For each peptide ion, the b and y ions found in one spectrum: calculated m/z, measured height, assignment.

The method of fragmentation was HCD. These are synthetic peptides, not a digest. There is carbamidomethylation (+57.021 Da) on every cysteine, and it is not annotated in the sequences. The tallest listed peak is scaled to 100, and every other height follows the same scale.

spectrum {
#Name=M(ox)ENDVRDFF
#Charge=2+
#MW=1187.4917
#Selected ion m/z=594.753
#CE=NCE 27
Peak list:
'166.086' '42' y1
'277.085' '40' b2
'313.155' '11' y2
'381.166' '2' b6 2+
'391.128' '12' b3
'428.182' '1' y3
'438.679' '23' b7 2+
'456.714' '3' y7 2+
'506.155' '19' b4
'512.214' '18' b8 2+
'584.283' '40' y4
'605.224' '5' b5
'683.351' '50' y5
'761.325' '8' b6
'798.378' '40' y6
'876.352' '23' b7
'912.421' '100' y7
'1023.420' '29' b8
'1041.464' '30' y8
}

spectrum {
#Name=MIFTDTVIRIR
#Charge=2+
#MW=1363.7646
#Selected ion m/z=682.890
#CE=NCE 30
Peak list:
'175.119' '30' y1
'245.132' '33' b2
'288.203' '7' y2
'379.256' '100' y6 2+
'392.200' '6' b3
'436.769' '2' y7 2+
'444.304' '2' y3
'487.293' '7' y8 2+
'493.248' '2' b4
'557.388' '4' y4
'560.827' '47' y9 2+
'608.275' '5' b5
'617.369' '12' y10 2+
'656.457' '4' y5
'757.504' '14' y6
'872.531' '6' y7
'973.579' '8' y8
'1077.576' '10' b9
'1120.647' '16' y9
'1190.660' '11' b10
}

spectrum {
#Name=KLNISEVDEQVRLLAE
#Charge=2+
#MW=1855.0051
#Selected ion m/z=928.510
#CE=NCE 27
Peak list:
'148.060' '11' y1
'219.098' '18' y2
'242.186' '15' b2
'332.182' '7' y3
'356.229' '17' b3
'469.313' '34' b4
'556.345' '13' b5
'601.367' '26' y5
'685.388' '17' b6
'706.381' '18' b12 2+
'762.923' '35' b13 2+
'784.456' '24' b7
'819.465' '100' b14 2+
'828.494' '12' y7
'854.983' '79' b15 2+
'864.462' '17' y15 2+
'899.483' '28' b8
'957.536' '44' y8
'1028.526' '7' b9
'1072.563' '42' y9
'1171.632' '29' y10
'1255.653' '11' b11
'1300.674' '19' y11
'1387.706' '52' y12
'1500.790' '8' y13
}